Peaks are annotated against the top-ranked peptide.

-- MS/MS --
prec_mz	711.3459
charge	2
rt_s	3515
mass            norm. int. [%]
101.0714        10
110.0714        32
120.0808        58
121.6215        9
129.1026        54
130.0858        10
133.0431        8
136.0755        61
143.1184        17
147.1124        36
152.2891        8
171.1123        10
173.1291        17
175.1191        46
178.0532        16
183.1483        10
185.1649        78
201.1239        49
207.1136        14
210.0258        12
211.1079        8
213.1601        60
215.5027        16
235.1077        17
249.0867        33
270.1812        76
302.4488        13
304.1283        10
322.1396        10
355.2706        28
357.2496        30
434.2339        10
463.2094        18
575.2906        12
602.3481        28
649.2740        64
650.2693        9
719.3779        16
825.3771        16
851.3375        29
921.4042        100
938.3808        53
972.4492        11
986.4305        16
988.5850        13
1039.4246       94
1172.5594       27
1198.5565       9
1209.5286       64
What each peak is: 175.12 = y1, 463.21 = y4, 649.27 = y6, 851.34 = y7, 938.38 = y8, 1039.42 = y9, 1209.53 = y11, 213.16 = b2, 270.18 = b3, 185.16 = a2, 143.12 = int(GI-CO), 171.11 = int(GI), 133.04 = imm(C(cam))
Plausible peptides:
1. LVGITSW[+15.9949]GEGC[+57.0215]AR	90%
Modifications: oxidation on W7 and carbamidomethylation on C11
Calculated monoisotopic mass: 1420.6769 Da
Explained intensity: 43%
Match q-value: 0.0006
Order taken from the database: L1-V2, G8-E9, G10-A12

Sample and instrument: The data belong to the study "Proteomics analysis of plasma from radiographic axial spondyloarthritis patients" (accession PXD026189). Derived from Homo sapiens. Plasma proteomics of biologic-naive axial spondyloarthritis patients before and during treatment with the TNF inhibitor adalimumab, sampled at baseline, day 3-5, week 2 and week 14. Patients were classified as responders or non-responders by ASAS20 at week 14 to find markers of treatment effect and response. The sample: material: depleted plasma; time: baseline; treatment: none (pre-treatment); clinical group: axial spondyloarthritis, non-responder. Proteins were digested with trypsin. Instrument = Q Exactive HF.